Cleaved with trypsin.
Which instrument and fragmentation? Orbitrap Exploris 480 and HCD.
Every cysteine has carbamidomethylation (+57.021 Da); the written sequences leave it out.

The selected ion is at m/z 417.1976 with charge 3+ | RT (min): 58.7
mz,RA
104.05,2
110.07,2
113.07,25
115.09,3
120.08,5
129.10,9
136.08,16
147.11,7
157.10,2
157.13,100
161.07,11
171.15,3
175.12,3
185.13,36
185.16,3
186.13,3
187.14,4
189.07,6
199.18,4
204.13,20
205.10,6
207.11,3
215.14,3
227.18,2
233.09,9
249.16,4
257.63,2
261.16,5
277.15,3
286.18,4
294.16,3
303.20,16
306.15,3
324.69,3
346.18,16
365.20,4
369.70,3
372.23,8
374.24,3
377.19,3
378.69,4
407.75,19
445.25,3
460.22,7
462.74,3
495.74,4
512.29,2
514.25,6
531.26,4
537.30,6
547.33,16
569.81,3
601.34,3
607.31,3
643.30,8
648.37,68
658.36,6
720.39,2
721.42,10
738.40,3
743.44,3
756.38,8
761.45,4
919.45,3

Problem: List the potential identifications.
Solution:
1. GMAAYLEHAMR: near certain

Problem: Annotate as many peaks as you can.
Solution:
- 104.05: imm M
- 110.07: imm H
- 136.08: imm Y
- 161.07: a2
- 175.12: y1
- 189.07: b2
- 257.63: y4++
- 377.19: y3
- 378.69: y6++
- 460.22: y7++
- 495.74: y8++
- 514.25: y4
- 531.26: y9++
- 643.30: y5
- 756.38: y6
- 919.45: y7

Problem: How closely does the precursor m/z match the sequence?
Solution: Error in ppm: -2.7 (calculated m/z 417.1987).

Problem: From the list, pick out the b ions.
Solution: b2.